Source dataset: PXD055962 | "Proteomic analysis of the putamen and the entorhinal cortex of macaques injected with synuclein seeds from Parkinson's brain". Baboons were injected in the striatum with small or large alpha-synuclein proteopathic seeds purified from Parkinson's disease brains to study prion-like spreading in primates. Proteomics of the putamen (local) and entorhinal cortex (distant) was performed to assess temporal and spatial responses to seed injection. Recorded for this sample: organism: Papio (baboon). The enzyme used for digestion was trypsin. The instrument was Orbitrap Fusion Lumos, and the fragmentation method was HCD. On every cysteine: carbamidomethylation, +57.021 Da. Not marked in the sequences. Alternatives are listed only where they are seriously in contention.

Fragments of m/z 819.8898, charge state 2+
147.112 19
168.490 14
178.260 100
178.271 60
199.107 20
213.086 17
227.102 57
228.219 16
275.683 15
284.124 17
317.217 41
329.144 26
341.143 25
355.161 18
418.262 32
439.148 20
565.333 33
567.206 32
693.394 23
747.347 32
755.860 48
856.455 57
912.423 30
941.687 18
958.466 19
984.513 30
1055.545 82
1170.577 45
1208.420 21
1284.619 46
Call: AGPENDAQYQFTGIK
ID confidence: confident, 99%
Modified residues: none
Monoisotopic mass: 1637.7686 Da
Cleavages seen: 11 of 14
Source protein: ATP synthase membrane subunit DAPIT (A0A096MSB1)
Location: 2-16
Measured neutral mass: 1637.765 Da
Stretches of unproven order: A1-G2, P3-E4, G13-I14
Assigned peaks:
147.112 y1
317.217 y3
418.262 y4
565.333 y5
693.394 y6
856.455 y7
984.513 y8
1055.545 y9
1170.577 y10
1284.619 y11
755.860 y13²⁺
355.161 b4
747.347 y13-NH3²⁺
567.206 b6-NH3
199.107 PE-CO internal
227.102 PE internal
284.124 GPE internal
341.143 PEN internal